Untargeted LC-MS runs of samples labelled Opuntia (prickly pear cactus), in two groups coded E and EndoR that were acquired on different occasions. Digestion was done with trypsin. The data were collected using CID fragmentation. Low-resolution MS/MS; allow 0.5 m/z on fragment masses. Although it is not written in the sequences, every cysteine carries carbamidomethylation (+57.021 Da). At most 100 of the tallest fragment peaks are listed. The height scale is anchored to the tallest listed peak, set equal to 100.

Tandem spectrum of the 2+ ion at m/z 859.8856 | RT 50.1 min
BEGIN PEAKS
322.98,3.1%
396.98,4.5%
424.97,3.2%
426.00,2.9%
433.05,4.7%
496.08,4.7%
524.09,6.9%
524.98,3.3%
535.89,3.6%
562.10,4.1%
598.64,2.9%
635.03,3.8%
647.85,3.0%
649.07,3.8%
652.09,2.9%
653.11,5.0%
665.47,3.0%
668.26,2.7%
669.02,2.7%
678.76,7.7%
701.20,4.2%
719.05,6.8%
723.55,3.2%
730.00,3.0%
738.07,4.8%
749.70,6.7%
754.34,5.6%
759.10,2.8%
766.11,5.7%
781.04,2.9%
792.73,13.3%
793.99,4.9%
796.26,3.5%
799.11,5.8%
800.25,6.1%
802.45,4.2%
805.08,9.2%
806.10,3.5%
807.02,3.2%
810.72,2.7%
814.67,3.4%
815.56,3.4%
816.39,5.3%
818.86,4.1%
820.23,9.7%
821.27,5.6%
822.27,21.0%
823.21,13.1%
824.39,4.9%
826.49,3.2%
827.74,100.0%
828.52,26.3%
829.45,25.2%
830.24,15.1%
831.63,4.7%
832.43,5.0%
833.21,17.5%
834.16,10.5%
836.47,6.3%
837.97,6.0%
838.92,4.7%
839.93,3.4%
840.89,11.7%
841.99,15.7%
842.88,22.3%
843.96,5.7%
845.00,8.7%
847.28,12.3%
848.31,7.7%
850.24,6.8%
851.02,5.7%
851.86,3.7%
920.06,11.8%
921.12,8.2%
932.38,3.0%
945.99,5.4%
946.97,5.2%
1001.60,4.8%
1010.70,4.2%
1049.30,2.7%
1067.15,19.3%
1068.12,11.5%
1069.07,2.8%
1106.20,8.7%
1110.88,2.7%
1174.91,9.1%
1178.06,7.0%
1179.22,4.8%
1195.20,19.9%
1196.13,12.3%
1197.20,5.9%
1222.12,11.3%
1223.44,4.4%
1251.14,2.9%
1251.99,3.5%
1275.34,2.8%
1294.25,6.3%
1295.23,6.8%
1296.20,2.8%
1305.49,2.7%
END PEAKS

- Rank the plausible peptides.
  GYGFVQFDNEESAQK - 0.99

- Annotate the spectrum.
  m/z 396.98: a(4)
m/z 424.97: b(4)
m/z 433.05: y(4)
m/z 496.08: a(5)
m/z 524.09: b(5)
m/z 562.10: y(5)
m/z 635.03: b(6)-NH3
m/z 652.09: b(6)
m/z 781.04: b(7)-H2O
m/z 799.11: b(7)
m/z 805.08: y(7)
m/z 806.10: y(7) M+1
m/z 822.27: y(14)-H2O^2
m/z 920.06: y(8)
m/z 921.12: y(8) M+1
m/z 1049.30: y(9)-H2O
m/z 1067.15: y(9)
m/z 1068.12: y(9) M+1
m/z 1195.20: y(10)
m/z 1196.13: y(10) M+1
m/z 1294.25: y(11)

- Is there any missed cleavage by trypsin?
  Zero.